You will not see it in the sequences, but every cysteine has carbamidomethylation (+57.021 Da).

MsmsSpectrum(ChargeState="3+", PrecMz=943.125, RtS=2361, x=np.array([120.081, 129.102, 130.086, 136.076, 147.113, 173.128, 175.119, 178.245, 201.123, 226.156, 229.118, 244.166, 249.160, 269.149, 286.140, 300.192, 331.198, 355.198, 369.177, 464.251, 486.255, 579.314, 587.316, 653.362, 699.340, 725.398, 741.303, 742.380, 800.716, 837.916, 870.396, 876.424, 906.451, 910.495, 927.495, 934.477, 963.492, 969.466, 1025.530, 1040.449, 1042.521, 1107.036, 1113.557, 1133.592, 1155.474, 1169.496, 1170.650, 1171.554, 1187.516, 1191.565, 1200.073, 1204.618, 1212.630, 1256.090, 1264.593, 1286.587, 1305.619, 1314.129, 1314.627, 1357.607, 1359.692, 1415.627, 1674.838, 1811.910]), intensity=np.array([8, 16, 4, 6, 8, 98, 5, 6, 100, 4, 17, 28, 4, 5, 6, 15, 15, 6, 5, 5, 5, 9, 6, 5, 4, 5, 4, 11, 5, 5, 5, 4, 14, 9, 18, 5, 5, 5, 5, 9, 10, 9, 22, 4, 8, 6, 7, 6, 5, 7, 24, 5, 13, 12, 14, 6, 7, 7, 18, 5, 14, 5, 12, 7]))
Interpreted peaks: none
Suggested sequence: no peptide assigned

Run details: The sample derives from Prevotella intermedia ATCC 25611 = DSM 20706. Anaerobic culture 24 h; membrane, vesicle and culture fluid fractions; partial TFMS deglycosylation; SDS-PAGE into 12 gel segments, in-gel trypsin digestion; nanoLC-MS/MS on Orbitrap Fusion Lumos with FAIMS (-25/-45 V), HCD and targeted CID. Experimental condition: strain: ATCC 25611; medium: brain-heart infusion and tryptic soy broth with hemin, vitamin K and cysteine; time: 24 h growth. Digestion was done with trypsin. The experiment used Orbitrap Fusion Lumos as its mass spectrometer.